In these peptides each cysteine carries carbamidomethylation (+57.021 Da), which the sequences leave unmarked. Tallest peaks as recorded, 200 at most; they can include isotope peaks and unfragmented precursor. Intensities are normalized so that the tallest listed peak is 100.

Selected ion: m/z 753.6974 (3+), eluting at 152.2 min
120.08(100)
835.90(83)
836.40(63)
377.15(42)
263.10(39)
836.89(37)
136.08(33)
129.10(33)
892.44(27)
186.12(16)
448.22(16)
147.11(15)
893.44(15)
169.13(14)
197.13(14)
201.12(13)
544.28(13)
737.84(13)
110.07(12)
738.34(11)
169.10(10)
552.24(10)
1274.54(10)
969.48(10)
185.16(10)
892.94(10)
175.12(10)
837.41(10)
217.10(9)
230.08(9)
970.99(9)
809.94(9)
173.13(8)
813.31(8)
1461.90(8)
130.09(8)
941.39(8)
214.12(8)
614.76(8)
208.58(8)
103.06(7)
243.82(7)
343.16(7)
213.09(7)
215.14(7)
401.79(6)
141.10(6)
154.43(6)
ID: FDNVLPVSLAFDKCTACSSK
P(correct): 90%
Theoretical neutral mass: 2258.0711 Da
Backbone bonds with an ion: 9 of 19
Protein match: Ubiquitin-like modifier-activating enzyme ATG7 (ATG7, O95352)
Position in protein: 633-652
Neutral mass: 2258.070 Da
Order not shown by the fragments: F1-D2, P6-V7, S8-L9, A10-K13, C14-T15, A16-S19
Annotated peaks: 120.08 = immonium F | 129.10 = y1-18 | 130.09 = y1-17 | 147.11 = y1 | 169.13 = internal-PV-28 | 173.13 = internal-SL-28 | 186.12 = internal-NV-28 | 197.13 = internal-PV | 201.12 = internal-SL | 214.12 = internal-NV | 230.08 = internal-DN | 263.10 = b2 | 377.15 = b3 | 552.24 = y5 | 737.84 = y13^2 | 738.34 = y13^2 M+1 | 813.31 = y7 | 835.90 = y15^2 | 836.40 = y15^2 M+1 | 836.89 = y15^2 M+2 | 892.44 = y16^2 | 892.94 = y16^2 M+1 | 893.44 = y16^2 M+2 | 1274.54 = y11

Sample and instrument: The origin of the sample is Homo sapiens. Conditions of this sample: material: peripheral blood mononuclear cells; treatment: inflammatory stimulation plus dexamethasone; extract: cytoplasmic proteins. Enzyme used for proteolysis: trypsin. Which fragmentation method? HCD.